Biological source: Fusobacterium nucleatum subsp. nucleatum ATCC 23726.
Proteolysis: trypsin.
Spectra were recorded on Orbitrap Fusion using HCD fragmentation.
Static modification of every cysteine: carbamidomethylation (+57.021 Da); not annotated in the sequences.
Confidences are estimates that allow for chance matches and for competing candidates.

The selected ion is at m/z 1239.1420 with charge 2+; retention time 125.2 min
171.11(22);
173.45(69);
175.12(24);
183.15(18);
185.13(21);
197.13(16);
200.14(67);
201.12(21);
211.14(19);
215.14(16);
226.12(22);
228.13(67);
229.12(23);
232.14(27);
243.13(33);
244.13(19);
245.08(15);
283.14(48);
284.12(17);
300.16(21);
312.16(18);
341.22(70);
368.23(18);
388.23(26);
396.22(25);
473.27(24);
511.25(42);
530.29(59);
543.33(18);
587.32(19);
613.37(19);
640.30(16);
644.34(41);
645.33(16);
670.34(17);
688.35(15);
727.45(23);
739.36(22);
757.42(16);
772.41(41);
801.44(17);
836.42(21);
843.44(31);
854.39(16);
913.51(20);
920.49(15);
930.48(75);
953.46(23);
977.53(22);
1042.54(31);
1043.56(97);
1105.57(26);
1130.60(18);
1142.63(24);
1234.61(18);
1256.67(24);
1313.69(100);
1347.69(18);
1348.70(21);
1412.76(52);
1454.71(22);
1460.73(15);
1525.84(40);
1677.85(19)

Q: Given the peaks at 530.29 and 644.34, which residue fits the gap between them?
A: Gap: 114.05 | Match: asparagine (N) | Residue mass: 114.04

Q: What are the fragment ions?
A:
m/z 530.29: y5
m/z 644.34: y6
m/z 1105.57: y11
m/z 473.27: y4
m/z 226.12: b2-H2O
m/z 1348.70: y13 isotope
m/z 244.13: b2
m/z 1234.61: y12
m/z 1347.69: y13
m/z 1130.60: b10
m/z 670.34: b6-H2O
m/z 801.44: b7
m/z 757.42: y7
m/z 688.35: b6
m/z 920.49: y8

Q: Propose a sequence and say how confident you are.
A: KDIETTISEILEGGAYINGPQTK [98%]